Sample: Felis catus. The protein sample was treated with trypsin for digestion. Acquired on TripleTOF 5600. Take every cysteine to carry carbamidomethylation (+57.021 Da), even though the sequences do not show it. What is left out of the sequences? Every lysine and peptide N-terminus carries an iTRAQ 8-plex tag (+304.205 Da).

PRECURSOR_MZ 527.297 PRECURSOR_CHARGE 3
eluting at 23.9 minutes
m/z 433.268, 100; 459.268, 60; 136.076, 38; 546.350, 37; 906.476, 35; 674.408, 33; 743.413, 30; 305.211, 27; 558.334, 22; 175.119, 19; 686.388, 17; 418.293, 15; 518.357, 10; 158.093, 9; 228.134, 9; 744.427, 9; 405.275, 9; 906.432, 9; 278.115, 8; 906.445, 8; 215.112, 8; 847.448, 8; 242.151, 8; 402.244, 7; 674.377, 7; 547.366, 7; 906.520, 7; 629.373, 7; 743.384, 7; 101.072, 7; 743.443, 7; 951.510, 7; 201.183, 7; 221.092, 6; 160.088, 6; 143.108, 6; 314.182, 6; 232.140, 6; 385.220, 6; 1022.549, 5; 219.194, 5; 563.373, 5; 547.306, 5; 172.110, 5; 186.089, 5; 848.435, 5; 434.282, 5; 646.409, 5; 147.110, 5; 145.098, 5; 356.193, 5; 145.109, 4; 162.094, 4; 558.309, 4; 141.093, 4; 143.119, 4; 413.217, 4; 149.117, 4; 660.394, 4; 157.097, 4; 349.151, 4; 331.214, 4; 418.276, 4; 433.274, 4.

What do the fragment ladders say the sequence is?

A precursor at m/z 527.297 with charge 3+ means a neutral mass of 1578.869 Da.

y-ion ladder, read starting at the C-terminus, from H2O plus a proton (19.018):
y1 175.119: +156.101 = R
y2 232.140: +57.021 = G
y3 331.214: +99.074 = V
y4 402.244: +71.030 = A
y5 459.268: +57.024 = G
y6 558.334: +99.066 = V
y7 629.373: +71.039 = A
y8 686.388: +57.015 = G
y9 743.413: +57.025 = G
y10 906.476: +163.063 = Y
Intact peptide (MH+) less the final y ion: 673.40 = a stretch of undetermined residues

b series, reading in from the N-terminus, initial value a proton (1.007):
b1 433.274: +432.267 = Q with the terminal +304.21
b2 546.350: +113.076 = L/I
b3 674.408: +128.058 = Q
b? 951.510: +277.102 = possibly N + Y (order not shown)
b? 1022.549: +71.039 = A

QLQYGGAVGAVGR, calculated mass 1578.878 Da, is the peptide that was matched. The masses do not tell L from I, so that choice is not read from the ladders.

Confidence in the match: confident
Fragment assignments:
| m/z | ion |
|---|---|
| 175.119 | y1 |
| 232.140 | y2 |
| 331.214 | y3 |
| 402.244 | y4 |
| 459.268 | y5 |
| 558.334 | y6 |
| 629.373 | y7 |
| 686.388 | y8 |
| 743.413 | y9 |
| 906.476 | y10 |
| 433.274 | b1 |
| 546.350 | b2 |
| 674.408 | b3 |
| 951.510 | b6 |
| 1022.549 | b7 |
| 158.093 | y1-NH3 |
| 215.112 | y2-NH3 |
| 314.182 | y3-NH3 |
| 385.220 | y4-NH3 |
| 405.275 | a1 |
| 518.357 | a2 |
| 646.409 | a3 |
| 157.097 | int(VG) |
| 186.089 | int(GGA) |
| 221.092 | int(YG) |
| 228.134 | int(GAV) |
| 242.151 | int(LQ) |
| 278.115 | int(YGG) |
| 349.151 | int(QYG) |
| 101.072 | imm. Q |
| 136.076 | imm. Y |
| 305.211 | cleaved tag |